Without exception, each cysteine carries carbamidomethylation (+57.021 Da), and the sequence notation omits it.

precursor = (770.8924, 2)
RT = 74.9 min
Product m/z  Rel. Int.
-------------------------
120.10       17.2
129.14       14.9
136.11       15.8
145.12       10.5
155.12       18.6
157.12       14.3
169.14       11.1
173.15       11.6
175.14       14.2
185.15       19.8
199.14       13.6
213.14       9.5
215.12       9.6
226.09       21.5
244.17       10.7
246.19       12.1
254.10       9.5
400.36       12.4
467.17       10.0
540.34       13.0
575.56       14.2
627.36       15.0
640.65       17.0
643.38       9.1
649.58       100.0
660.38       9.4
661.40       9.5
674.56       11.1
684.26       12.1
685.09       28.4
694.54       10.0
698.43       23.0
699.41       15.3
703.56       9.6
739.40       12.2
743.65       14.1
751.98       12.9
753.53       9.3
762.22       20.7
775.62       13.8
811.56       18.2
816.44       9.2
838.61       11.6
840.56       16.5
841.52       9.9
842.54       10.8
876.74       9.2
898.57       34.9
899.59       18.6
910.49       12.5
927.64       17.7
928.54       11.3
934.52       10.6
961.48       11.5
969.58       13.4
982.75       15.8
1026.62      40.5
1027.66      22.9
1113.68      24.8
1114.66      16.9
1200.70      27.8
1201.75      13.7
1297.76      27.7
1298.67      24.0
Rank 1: ATAPSSGASLASFFAR
Assignment confidence: 99%
Mods: none | Chemical formula: C68H105N19O22 | Calculated monoisotopic mass: 1539.7682 Da | Explained intensity: 58% | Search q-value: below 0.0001
Peak identities: 120.10 [imm(F)], 145.12 [a2+], 155.12 [b2-H2O+], 157.12 [y1-H2O+], 173.15 [b2+], 175.14 [y1+], 244.17 [b3+], 246.19 [y2+], 400.36 [a5+], 540.34 [y4+], 627.36 [y5+], 643.38 [b8+], 649.58 [y13++], 685.09 [y14++], 698.43 [y6+], 762.22 [precursor-H2O++], 811.56 [y7+], 898.57 [y8+], 899.59 [y8+ M+1], 969.58 [y9+], 1026.62 [y10+], 1027.66 [y10+ M+1], 1113.68 [y11+], 1114.66 [y11+ M+1], 1200.70 [y12+], 1201.75 [y12+ M+1], 1297.76 [y13+], 1298.67 [y13+ M+1]

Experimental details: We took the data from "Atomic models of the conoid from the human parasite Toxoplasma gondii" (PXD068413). Origin (species): Toxoplasma gondii. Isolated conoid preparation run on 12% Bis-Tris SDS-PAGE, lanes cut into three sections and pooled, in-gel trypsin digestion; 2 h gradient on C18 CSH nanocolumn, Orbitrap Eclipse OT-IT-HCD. For digestion, trypsin was used. Instrument for these spectra: Orbitrap Eclipse. Fragment tolerance: 0.5 m/z.